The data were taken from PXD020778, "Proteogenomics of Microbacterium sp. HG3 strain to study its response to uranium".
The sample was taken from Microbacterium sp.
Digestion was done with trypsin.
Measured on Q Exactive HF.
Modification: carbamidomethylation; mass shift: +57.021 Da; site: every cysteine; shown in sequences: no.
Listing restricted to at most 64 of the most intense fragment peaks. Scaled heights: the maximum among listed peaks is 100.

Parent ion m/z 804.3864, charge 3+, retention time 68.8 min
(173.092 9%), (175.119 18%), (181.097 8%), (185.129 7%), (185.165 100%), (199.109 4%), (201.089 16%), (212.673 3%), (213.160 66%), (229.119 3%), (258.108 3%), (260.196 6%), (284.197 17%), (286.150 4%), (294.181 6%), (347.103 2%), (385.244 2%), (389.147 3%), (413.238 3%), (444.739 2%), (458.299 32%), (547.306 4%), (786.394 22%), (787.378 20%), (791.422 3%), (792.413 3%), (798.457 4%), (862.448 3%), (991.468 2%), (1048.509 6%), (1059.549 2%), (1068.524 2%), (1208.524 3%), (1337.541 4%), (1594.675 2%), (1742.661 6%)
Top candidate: VLAEYDGDRALCGEAWM[Oxidation]PTLK - 0.90
Modified residues: oxidation on M17; Molecular formula: C105H163N27O34S2; Mass error: +3.2 ppm; Intensity explained: 66%; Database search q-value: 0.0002; Order not fixed by the main ion series: V1-L2, Y5-L11, G13-E14, W16-M17, P18-T19, L20-K21
Interpreted peaks:
int(PT-H2O) 181.097
int(LA) 185.129
a2 185.165
int(PT) 199.109
b2 213.160
int(GEA) 258.108
y2 260.196
b3 284.197
int(CGE) 347.103
a4 385.244
b4 413.238
y4 458.299
y6 791.422
y7 862.448
y9 1048.509
y10 1208.524